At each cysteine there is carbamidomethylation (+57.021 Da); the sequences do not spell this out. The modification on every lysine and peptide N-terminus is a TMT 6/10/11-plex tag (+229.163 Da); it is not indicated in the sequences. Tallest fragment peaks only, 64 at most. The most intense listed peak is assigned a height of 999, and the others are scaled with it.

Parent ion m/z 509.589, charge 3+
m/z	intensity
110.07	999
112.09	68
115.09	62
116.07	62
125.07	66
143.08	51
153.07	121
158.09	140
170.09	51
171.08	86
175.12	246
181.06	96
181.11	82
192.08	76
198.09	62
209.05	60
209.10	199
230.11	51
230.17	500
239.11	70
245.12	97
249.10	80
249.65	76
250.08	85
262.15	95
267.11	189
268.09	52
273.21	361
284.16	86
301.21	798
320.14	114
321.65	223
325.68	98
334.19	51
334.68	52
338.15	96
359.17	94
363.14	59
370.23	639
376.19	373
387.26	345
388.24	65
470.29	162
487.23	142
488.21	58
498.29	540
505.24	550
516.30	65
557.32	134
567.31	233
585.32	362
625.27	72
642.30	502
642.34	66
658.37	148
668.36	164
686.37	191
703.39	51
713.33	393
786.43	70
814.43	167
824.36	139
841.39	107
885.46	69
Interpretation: unknown

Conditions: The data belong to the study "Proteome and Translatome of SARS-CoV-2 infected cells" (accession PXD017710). Source organism: Homo sapiens. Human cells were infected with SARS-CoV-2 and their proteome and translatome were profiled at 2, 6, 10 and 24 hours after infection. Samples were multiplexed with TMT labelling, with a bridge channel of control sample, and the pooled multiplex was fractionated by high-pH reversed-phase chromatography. Experimental condition: run type: fraction series; material: cells; fraction: 8. Digestion enzyme: trypsin. MS2 spectra: HCD, acquired on Q Exactive HF.